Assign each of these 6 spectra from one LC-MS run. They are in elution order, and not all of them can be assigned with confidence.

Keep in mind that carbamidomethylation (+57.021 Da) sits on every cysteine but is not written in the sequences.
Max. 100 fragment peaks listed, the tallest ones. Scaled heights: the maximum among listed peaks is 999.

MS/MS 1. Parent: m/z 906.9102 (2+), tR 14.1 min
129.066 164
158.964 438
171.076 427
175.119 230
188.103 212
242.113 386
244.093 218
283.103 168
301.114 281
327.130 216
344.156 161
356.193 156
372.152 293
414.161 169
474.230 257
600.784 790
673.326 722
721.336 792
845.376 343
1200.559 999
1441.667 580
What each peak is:
- y1 +R, 175.119
- y4 +P[Oxidation]GE, 474.230
- y7 +AGA, 673.326
- y9 +GD, 845.376
- y13, 1200.559
- y13^2+, 600.784
- y16 +P[Oxidation]GA, 1441.667
- y16^2+, 721.336
- b3 +GDA, 244.093
- b4 +G, 301.114
- b5 +A, 372.152
- y3-NH3, 344.156
- b4-H2O, 283.103
- internal AG, 129.066
- internal P[Oxidation]G, 171.076
- internal GAP[Oxidation], 242.113
- internal P[Oxidation]GGK, 356.193
Suggested sequence: GDAGAP[Oxidation]GAP[Oxidation]GGKGDAGAP[Oxidation]GER - 40%; other - 60%

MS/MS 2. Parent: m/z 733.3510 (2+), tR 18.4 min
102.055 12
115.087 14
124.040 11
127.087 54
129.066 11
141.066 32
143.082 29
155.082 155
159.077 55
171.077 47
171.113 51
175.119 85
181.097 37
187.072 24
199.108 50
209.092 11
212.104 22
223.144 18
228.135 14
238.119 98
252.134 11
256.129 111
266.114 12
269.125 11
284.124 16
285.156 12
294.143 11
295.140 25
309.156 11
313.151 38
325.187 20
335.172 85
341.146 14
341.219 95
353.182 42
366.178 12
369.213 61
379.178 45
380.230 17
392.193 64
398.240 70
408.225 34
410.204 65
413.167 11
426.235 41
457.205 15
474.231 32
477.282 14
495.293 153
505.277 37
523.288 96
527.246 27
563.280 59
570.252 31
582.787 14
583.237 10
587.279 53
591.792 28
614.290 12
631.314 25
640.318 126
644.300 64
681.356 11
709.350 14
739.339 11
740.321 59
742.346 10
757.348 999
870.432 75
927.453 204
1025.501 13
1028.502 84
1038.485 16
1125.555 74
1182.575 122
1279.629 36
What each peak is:
- y1 +R, 175.119
- y4 +P[Oxidation]GE, 474.231
- y5 +P[Oxidation], 587.279
- y6 +G, 644.300
- y7 +P[Oxidation], 757.348
- y7^2+, 379.178
- y8 +L, 870.432
- y9 +G, 927.453
- y10 +T, 1028.502
- y11 +P, 1125.555
- y11^2+, 563.280
- y12 +G, 1182.575
- y12^2+, 591.792
- y13 +P, 1279.629
- y13^2+, 640.318
- b2 +GE, 187.072
- b3 +P, 284.124
- b4 +G, 341.146
- b8, 709.350
- y4-NH3, 457.205
- y5-NH3, 570.252
- y7-H2O, 739.339
- y7-NH3, 740.321
- y12-H2O^2+, 582.787
- y13-H2O^2+, 631.314
- b3-H2O, 266.114
- a2, 159.077
- a3, 256.129
- a4, 313.151
- a8, 681.356
- internal PG-CO, 127.087
- internal P[Oxidation]G-CO, 143.082
- internal PG, 155.082
- internal P[Oxidation]G, 171.077
- internal GL, 171.113
- internal PT-H2O, 181.097
- internal PT, 199.108
- internal PGP, 252.134
- internal PGPT, 353.182
- internal PTGL, 369.213
- internal PGPTG, 410.204
- internal P[Oxidation]P[Oxidation]GE, 413.167
- internal PGPTGL, 523.288
- internal P[Oxidation]GP[Oxidation]P[Oxidation]GE, 583.237
- imm E, 102.055
Suggested sequence: GEPGPTGLP[Oxidation]GP[Oxidation]P[Oxidation]GER - 35%; GEPGPTGIP[Oxidation]GP[Oxidation]P[Oxidation]GER - 35%; other - 30%
The I/L forms fit the peaks equally well.

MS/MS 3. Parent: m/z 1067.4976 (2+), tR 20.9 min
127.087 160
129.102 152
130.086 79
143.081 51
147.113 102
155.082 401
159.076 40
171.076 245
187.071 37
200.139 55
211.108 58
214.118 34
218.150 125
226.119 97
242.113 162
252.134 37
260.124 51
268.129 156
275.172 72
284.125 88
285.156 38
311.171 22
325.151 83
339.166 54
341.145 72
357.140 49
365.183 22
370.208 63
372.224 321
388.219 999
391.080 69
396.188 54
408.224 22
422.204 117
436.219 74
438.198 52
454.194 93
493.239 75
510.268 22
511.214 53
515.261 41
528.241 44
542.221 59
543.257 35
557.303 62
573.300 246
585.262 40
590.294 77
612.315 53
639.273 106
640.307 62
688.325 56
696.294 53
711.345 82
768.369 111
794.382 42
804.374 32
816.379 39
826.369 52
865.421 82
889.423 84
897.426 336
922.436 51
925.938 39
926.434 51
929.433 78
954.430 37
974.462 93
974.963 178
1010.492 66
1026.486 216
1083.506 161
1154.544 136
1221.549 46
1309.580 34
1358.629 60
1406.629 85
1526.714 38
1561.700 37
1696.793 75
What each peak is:
- y1 +K, 147.113
- y2 +A, 218.150
- y3 +G, 275.172
- y4 +P[Oxidation], 388.219
- y6 +GQ, 573.300
- y7 +D, 688.325
- y9 +GA, 816.379
- y10 +P[Oxidation], 929.433
- y11 +P, 1026.486
- y12 +G, 1083.506
- y13 +A, 1154.544
- y15 +GF, 1358.629
- y17 +PA, 1526.714
- y19 +P[Oxidation]G, 1696.793
- y20^2+ +P, 897.426
- y21^2+ +G, 925.938
- y22^2+ +P, 974.462
- b2 +GE, 187.071
- b3 +P, 284.125
- b4 +G, 341.145
- b5 +P, 438.198
- b18, 1561.700
- y1-H2O, 129.102
- y1-NH3, 130.086
- y2-H2O, 200.139
- y4-H2O, 370.208
- a2, 159.076
- internal PG-CO, 127.087
- internal P[Oxidation]G-CO, 143.081
- internal PG, 155.082
- internal P[Oxidation]G, 171.076
- internal PP[Oxidation], 211.108
- internal QP[Oxidation]-CO, 214.118
- internal GPA, 226.119
- internal QP[Oxidation], 242.113
- internal PGP, 252.134
- internal GPP[Oxidation], 268.129
- internal GPP[Oxidation]G, 325.151
- internal P[Oxidation]GPA, 339.166
- internal P[Oxidation]GAD, 357.140
- internal PGPP[Oxidation], 365.183
- internal P[Oxidation]GPAG, 396.188
- internal PGPP[Oxidation]G, 422.204
- internal PP[Oxidation]GPA, 436.219
- internal PP[Oxidation]GAD, 454.194
- internal PP[Oxidation]GPAG, 493.239
- internal PP[Oxidation]GADG, 511.214
- internal P[Oxidation]GADGQ, 542.221
- internal P[Oxidation]GPAGF, 543.257
- y21^2+ iso1, 926.434
- y22^2+ iso1, 974.963
Suggested sequence: GEPGPP[Oxidation]GPAGFAGPP[Oxidation]GADGQP[Oxidation]GAK - 70%; other - 30%

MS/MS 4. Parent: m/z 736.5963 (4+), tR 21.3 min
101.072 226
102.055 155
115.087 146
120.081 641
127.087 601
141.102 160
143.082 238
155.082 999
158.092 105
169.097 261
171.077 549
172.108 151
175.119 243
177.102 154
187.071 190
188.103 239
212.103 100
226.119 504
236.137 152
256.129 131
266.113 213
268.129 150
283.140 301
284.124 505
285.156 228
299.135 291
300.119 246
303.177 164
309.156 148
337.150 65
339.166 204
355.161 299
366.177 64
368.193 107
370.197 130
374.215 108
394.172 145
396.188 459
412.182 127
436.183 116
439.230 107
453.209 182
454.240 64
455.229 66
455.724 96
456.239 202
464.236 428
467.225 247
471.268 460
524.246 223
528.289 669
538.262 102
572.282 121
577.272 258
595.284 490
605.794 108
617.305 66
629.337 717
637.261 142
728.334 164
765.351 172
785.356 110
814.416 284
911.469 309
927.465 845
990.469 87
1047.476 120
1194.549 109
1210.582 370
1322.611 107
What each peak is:
- y1 +R, 175.119
- y3 +GA, 303.177
- y4 +A, 374.215
- y5 +P, 471.268
- y5^2+, 236.137
- y6 +G, 528.289
- y7 +T, 629.337
- y9 +GQ, 814.416
- y10 +P[Oxidation], 927.465
- y10^2+, 464.236
- y13 +PGE, 1210.582
- y13^2+, 605.794
- b2 +GP, 155.082
- b3 +P[Oxidation], 268.129
- b5 +GA, 396.188
- b6 +A, 467.225
- b7 +G, 524.246
- b8 +A, 595.284
- b10 +P[Oxidation]G, 765.351
- b12 +PQ, 990.469
- b14 +GF, 1194.549
- b15 +Q, 1322.611
- y1-NH3, 158.092
- y5-NH3, 454.240
- y8-H2O^2+, 370.197
- y10-H2O^2+, 455.229
- y10-NH3^2+, 455.724
- b8-H2O, 577.272
- a2, 127.087
- a5, 368.193
- a6, 439.230
- internal AA-CO, 115.087
- internal PA-CO, 141.102
- internal AA, 143.082
- internal PA, 169.097
- internal P[Oxidation]G, 171.077
- internal GE, 187.071
- internal PQ, 226.119
- internal TGP, 256.129
- internal GEP-H2O, 266.113
- internal GPQ, 283.140
- internal GEP, 284.124
- internal P[Oxidation]GQ, 299.135
- internal GEP[Oxidation], 300.119
- internal PP[Oxidation]GA, 339.166
- internal PAGE, 355.161
- internal P[Oxidation]GPQG, 453.209
- imm Q, 101.072
- imm E, 102.055
- imm F, 120.081
Suggested sequence: GPP[Oxidation]GAAGAP[Oxidation]GPQGFQGPAGEPGEP[Oxidation]GQTGPAGAR - 60%; GPP[Oxidation]GAAGAP[Oxidation]GPQGFQGPAGEP[Oxidation]GEPGQTGPAGAR - 5%; other - 35%
Too few site-determining ions to place the modification firmly.

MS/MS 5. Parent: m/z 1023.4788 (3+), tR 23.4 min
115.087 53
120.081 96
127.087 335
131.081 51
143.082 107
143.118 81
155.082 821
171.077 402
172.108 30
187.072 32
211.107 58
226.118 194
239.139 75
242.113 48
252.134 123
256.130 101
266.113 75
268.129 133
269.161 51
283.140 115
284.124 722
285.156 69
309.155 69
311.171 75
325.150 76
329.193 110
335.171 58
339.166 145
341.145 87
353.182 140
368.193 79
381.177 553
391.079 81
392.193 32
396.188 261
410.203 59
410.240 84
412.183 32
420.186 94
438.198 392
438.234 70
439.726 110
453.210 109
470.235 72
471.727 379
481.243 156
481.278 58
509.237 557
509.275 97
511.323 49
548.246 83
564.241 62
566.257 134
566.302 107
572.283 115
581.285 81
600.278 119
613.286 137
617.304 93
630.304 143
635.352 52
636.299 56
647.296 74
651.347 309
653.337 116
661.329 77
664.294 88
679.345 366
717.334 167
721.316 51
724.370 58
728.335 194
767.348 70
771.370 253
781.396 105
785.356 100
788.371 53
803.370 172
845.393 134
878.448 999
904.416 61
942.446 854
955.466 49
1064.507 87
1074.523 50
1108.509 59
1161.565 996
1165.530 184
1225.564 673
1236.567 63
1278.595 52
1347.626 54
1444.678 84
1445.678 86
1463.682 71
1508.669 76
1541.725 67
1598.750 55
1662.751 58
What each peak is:
- y3 +GPR, 329.193
- y6 +GPM[Oxidation], 630.304
- y7 +S, 717.334
- y8 +A, 788.371
- y9 +G, 845.393
- y10 +P, 942.446
- y10^2+, 471.727
- y13 +PGE, 1225.564
- y13^2+, 613.286
- y16 +PGE, 1508.669
- y17^2+ +P, 803.370
- y18 +G, 1662.751
- b5, 438.234
- b8 +P[Oxidation]GA, 679.345
- b12, 1074.523
- b16, 1463.682
- y6-CH4SO, 566.302
- y7-CH4SO, 653.337
- y8-CH4SO, 724.370
- y9-CH4SO, 781.396
- y10-CH4SO, 878.448
- y10-CH4SO^2+, 439.726
- y12-CH4SO, 1064.507
- y13-CH4SO, 1161.565
- y13-CH4SO^2+, 581.285
- y15-CH4SO, 1347.626
- y16-CH4SO, 1444.678
- y17-CH4SO, 1541.725
- y17-CH4SO^2+, 771.370
- y18-CH4SO, 1598.750
- b8-H2O, 661.329
- b16-H2O, 1445.678
- a2, 143.118
- a5, 410.240
- a8, 651.347
- internal PGA, 226.118
- internal P[Oxidation]GA, 242.113
- internal GPP, 252.134
- internal PGE-H2O, 266.113
- internal P[Oxidation]GP, 268.129
- internal GPQ, 283.140
- internal PGE, 284.124
- internal GPPG, 309.155
- internal GPP[Oxidation]G, 325.150
- internal PP[Oxidation]GA, 339.166
- internal GEPG, 341.145
- internal P[Oxidation]GPP[Oxidation], 381.177
- internal P[Oxidation]GPQ, 396.188
- internal P[Oxidation]GAP[Oxidation]G, 412.183
- internal P[Oxidation]GPP[Oxidation]G, 438.198
- internal P[Oxidation]GPQG, 453.210
- internal P[Oxidation]GPP[Oxidation]GA, 509.237
- internal P[Oxidation]GPQGF, 600.278
- imm F, 120.081
Suggested sequence: GLP[Oxidation]GPP[Oxidation]GAP[Oxidation]GPQGFQGPPGEPGEPGASGPM[Oxidation]GPR - 20%; GLP[Oxidation]GPP[Oxidation]GAP[Oxidation]GPQGFQGPPGEPGEPGASGP[Oxidation]MGPR - 10%; other - 70%
Too few site-determining ions to place the modification firmly.

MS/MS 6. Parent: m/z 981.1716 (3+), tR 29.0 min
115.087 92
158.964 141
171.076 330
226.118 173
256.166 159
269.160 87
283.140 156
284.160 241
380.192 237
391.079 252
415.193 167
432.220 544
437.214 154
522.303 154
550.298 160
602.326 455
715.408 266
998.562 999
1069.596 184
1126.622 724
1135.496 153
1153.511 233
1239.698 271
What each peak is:
- y4, 432.220
- y6 +GL, 602.326
- y7 +L, 715.408
- y10 +P[Oxidation]GI, 998.562
- y11 +A, 1069.596
- y12 +G, 1126.622
- y13 +L, 1239.698
- b14, 1153.511
- y4-NH3, 415.193
- b14-H2O, 1135.496
- internal P[Oxidation]G, 171.076
- internal PQ, 226.118
- internal GPQ, 283.140
- internal P[Oxidation]GI, 284.160
- internal PGPQ, 380.192
- internal PGPQG, 437.214
- internal PGPQGL, 550.298
Suggested sequence: GPSGEAGTAGPP[Oxidation]GTPGPQGLLGAP[Oxidation]GILGLP[Oxidation]GSR - 30%; GP[Oxidation]SGEAGTAGPPGTPGPQGLLGAP[Oxidation]GILGLP[Oxidation]GSR - 5%; other - 65%
Too few site-determining ions to place the modification firmly.

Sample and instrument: This sample is of Homo sapiens origin. Conditions of this sample: material: Achilles tendon; extract: fascicle (laser capture). Protease used: trypsin. Data acquired on Q Exactive.